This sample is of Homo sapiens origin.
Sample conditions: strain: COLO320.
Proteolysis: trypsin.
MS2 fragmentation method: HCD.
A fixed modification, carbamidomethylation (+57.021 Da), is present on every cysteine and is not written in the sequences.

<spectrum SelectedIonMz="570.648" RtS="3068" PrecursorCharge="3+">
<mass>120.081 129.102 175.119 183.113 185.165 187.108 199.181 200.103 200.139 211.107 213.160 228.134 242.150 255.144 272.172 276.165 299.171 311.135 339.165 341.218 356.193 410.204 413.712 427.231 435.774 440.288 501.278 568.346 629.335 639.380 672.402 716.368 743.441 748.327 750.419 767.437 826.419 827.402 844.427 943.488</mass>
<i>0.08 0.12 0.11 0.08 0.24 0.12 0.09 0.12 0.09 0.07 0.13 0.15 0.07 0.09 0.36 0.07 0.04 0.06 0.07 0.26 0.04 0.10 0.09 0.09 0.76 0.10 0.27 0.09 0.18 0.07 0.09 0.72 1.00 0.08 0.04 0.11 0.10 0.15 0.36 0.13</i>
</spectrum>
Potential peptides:
* VLQVQAQVQSQTQPR - 0.99
Elemental formula: C72H124N24O24 | Taxon: Homo sapiens | Observed mass: 1708.922 Da
Fragment assignments: 175.119 (y1+), 272.172 (y2+), 501.278 (y4+), 629.335 (y5+), 716.368 (y6+), 844.427 (y7+), 943.488 (y8+), 213.160 (b2+), 341.218 (b3+), 440.288 (b4+), 568.346 (b5+), 639.380 (b6+), 767.437 (b7+), 255.144 (y2-NH3+), 826.419 (y7-H2O+), 827.402 (y7-NH3+), 413.712 (y7-H2O++), 750.419 (b7-NH3+), 185.165 (a2+), 200.103 (internal-QA), 200.139 (internal-QV-CO), 228.134 (internal-QV), 242.150 (internal-LQ), 299.171 (internal-VQA), 356.193 (internal-QVQ), 427.231 (internal-QVQA)